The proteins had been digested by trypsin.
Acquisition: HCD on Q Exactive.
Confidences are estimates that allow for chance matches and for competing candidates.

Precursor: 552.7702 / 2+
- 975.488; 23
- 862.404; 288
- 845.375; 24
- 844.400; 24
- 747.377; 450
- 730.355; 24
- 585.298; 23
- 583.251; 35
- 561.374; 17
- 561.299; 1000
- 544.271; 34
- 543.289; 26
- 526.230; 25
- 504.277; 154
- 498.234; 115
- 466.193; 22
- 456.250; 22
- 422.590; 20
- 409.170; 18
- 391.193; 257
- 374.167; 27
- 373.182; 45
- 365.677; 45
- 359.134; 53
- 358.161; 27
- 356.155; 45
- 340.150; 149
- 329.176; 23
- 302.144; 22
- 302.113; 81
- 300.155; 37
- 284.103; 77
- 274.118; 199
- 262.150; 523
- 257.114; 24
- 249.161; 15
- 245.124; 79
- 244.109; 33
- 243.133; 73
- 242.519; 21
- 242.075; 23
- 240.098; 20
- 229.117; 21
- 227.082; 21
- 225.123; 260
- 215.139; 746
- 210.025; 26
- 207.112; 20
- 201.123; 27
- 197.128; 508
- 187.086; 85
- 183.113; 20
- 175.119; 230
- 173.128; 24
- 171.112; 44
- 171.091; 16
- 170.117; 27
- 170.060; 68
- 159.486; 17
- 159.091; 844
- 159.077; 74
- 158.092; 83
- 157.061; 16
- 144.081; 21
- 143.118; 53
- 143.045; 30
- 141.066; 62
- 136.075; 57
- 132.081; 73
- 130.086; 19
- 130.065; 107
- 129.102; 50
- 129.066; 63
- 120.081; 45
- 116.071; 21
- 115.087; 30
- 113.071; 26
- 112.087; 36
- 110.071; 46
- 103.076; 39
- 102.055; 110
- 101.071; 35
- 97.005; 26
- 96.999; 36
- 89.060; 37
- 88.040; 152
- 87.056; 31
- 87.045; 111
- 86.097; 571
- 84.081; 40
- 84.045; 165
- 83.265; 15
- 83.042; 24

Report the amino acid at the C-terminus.
Arginine (R).

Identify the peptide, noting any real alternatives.
ELDWGIESR (99%)

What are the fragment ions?
175.119 y1 +R | 262.150 y2 +S | 391.193 y3 +E | 504.277 y4 +I | 561.299 y5 +G | 747.377 y6 +W | 862.404 y7 +D | 975.488 y8 +L | 243.133 b2 +EL | 358.161 b3 +D | 158.092 y1-NH3 | 245.124 y2-NH3 | 373.182 y3-H2O | 374.167 y3-NH3 | 543.289 y5-H2O | 544.271 y5-NH3 | 730.355 y6-NH3 | 365.677 y6-NH3++ | 844.400 y7-H2O | 845.375 y7-NH3 | 225.123 b2-H2O | 340.150 b3-H2O | 526.230 b4-H2O | 583.251 b5-H2O | 102.055 a1 | 215.139 a2 | 143.118 internal GI-CO | 171.112 internal GI | 201.123 internal LD-CO | 229.117 internal LD | 244.109 internal WG | 274.118 internal DW-CO | 300.155 internal GIE | 302.113 internal DW | 359.134 internal DWG | 84.045 immonium E-H2O | 86.097 immonium L/I | 88.040 immonium D | 112.087 immonium R-NH3 | 159.091 immonium W

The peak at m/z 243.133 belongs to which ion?
Peak at m/z 243.133, assigned b2: the first 2 residues (EL), charge 1+.

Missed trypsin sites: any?
It has none.

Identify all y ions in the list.
y1, y2, y3, y4, y5, y6, y7 and y8.